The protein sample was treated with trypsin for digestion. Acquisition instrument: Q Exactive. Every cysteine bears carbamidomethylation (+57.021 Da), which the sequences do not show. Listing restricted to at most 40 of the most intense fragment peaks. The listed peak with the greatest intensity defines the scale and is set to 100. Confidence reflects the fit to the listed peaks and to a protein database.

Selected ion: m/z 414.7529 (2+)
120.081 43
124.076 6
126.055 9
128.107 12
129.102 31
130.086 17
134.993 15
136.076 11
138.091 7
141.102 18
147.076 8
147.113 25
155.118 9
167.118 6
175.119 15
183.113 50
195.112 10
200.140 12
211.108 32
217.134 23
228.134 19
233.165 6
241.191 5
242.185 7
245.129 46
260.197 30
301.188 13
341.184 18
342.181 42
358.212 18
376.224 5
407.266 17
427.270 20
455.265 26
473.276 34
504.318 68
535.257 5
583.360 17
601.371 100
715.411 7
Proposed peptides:
* INPPFLK (0.99)
Molecular formula: C41H65N9O9; Monoisotopic mass: 827.4905 Da; Error: +0.9 ppm; Explained intensity: 69%; Cleavages seen: 6 of 6; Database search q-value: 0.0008; Precursor neutral mass: 827.491 Da; Order not shown by the fragments: none
Matched peaks: 120.081: immonium F, 129.102: y1-H2O, 130.086: y1-NH3, 147.113: y1, 167.118: PP-CO internal, 195.112: PP internal, 200.140: a2, 211.108: b2-NH3, 217.134: PF-CO internal, 228.134: b2, 242.185: y2-H2O, 245.129: PF internal, 260.197: y2, 301.188: y5++, 342.181: PPF internal, 358.212: y6++, 407.266: y3, 455.265: PPFL internal, 504.318: y4, 601.371: y5, 715.411: y6